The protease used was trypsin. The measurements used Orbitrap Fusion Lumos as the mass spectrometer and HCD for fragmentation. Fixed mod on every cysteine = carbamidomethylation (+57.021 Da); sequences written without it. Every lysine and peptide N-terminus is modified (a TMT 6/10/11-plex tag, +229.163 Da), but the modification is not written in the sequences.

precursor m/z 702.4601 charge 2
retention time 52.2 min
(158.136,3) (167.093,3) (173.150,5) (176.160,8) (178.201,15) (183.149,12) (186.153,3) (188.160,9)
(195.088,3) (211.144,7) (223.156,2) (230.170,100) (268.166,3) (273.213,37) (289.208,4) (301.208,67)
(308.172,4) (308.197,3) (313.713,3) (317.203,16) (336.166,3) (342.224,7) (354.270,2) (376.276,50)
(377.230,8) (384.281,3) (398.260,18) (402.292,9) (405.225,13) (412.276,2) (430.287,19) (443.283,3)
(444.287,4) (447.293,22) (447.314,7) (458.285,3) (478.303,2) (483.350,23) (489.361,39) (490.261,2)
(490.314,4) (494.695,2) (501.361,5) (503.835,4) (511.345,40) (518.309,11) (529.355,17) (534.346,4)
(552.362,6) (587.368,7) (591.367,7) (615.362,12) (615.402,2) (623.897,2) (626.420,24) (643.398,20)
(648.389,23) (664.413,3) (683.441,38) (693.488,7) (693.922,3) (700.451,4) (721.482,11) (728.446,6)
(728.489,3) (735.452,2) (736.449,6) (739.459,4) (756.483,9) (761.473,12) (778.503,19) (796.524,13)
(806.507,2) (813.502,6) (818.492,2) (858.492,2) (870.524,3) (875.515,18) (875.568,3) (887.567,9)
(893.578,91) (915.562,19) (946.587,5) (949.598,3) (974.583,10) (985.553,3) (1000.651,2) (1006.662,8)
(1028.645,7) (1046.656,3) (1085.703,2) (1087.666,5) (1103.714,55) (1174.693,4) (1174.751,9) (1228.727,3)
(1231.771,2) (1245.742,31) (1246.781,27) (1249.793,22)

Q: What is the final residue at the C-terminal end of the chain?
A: That is lysine (K).

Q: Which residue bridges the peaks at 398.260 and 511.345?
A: The match is leucine or isoleucine (L/I): gap 113.085, residue mass 113.084.

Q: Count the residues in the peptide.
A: It has 9 residues.

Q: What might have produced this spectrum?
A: APLPLGHIK
Est. probability: 99%

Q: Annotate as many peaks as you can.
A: 167.09 is int GH-CO, 183.15 is int PL-CO, 195.09 is int GH, 211.14 is int PL, 230.17 is intact tag, 268.17 is int PLG, 273.21 is a1, 301.21 is b1, 308.17 is int LGH, 308.20 is int PLP, 342.22 is y4 2+, 376.28 is y1, 398.26 is b2, 405.23 is int PLGH, 447.29 is y6 2+, 458.29 is b7 2+, 478.30 is int PLPLG, 483.35 is a3, 489.36 is y2, 503.84 is y7 2+, 511.35 is b3, 518.31 is int PLGHI, 552.36 is y8 2+, 615.36 is int PLPLGH, 626.42 is y3, 683.44 is y4, 693.49 is a5, 721.48 is b5, 778.50 is b6, 796.52 is y5, 887.57 is a7, 893.58 is y6, 915.56 is b7, 1000.65 is a8, 1006.66 is y7, 1028.65 is b8, 1103.71 is y8

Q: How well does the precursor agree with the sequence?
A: The calculated m/z equals 702.4606; accordingly, the error equals -0.7 ppm.

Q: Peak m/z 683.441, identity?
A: The annotation at m/z 683.441 is y4, which stands for the last 4 residues (GHIK), charge 1+.

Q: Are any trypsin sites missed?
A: None were missed.